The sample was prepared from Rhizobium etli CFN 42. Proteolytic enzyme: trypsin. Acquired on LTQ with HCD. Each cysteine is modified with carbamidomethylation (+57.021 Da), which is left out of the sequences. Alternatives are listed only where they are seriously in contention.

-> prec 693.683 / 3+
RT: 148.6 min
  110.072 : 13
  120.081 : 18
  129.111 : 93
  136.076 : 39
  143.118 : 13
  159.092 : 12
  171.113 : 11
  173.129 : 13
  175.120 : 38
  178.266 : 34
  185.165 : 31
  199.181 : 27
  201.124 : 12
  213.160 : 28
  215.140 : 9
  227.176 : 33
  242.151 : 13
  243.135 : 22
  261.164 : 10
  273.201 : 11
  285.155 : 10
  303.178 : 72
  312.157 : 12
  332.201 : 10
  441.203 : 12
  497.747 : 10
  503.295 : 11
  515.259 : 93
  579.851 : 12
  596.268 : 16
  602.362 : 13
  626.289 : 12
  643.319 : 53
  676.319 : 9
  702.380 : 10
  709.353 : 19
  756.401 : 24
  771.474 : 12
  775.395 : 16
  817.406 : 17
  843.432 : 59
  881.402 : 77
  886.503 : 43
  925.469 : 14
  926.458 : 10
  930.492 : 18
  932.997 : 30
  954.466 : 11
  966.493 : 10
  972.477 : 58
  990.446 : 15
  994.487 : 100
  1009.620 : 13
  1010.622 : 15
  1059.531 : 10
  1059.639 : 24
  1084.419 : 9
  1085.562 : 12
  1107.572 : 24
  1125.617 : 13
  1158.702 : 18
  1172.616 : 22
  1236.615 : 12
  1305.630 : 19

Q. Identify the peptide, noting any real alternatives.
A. {"LHESEIGDLLESIQPDQR": "98%"}

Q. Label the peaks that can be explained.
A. 110.072 (Imm-H) | 143.118 (internal IG-CO) | 171.113 (internal IG) | 173.129 (internal SI-CO) | 175.120 (y1) | 199.181 (internal LL-CO) | 201.124 (internal SI) | 215.140 (internal EI-CO) | 227.176 (internal LL) | 242.151 (internal IQ) | 243.135 (internal EI) | 303.178 (y2) | 441.203 (b8^2) | 497.747 (b9^2) | 515.259 (y4) | 596.268 (b5) | 626.289 (y5-NH3) | 643.319 (y5) | 709.353 (b6) | 756.401 (y6) | 843.432 (y7) | 881.402 (b8) | 954.466 (y8-H2O) | 966.493 (a9) | 972.477 (y8) | 994.487 (b9) | 1085.562 (y9) | 1107.572 (b10) | 1236.615 (b11) | 1305.630 (b12-H2O)